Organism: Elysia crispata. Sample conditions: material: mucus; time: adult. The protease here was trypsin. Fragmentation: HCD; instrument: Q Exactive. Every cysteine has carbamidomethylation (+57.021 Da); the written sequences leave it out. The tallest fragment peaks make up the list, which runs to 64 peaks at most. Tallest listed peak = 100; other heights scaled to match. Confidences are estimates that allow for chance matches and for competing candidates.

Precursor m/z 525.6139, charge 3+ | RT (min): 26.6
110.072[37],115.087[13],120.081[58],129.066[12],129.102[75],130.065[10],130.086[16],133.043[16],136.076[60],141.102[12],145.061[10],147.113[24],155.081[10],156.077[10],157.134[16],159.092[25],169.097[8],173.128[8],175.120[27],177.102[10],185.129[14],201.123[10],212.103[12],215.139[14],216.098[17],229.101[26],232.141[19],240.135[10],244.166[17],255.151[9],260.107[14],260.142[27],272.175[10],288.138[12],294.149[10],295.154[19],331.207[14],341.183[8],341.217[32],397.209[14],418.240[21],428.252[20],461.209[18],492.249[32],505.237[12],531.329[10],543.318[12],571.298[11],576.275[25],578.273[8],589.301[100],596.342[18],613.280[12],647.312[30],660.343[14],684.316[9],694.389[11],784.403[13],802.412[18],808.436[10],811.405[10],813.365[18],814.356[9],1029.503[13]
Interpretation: MQKEITALAPPTM(+15.99)K
Match confidence: confident
Modifications: oxidation on M13; Formula: C68H119N17O21S2; Theoretical neutral mass: 1573.8208 Da; Intensity explained: 31%; Cleavages seen: 7 of 13; Neutral mass: 1573.820 Da; Stretches of unproven order: M1-Q2, K3-A7, P11-T12
Identified fragments:
- 129.102: y1-H2O
- 130.086: y1-NH3
- 147.113: y1
- 260.107: b2
- 294.149: y2
- 295.154: y5(2+)
- 428.252: y4-CH4SO
- 492.249: y4
- 589.301: y5
- 596.342: y6-CH4SO
- 660.343: y6
- 784.403: b7-H2O
- 802.412: b7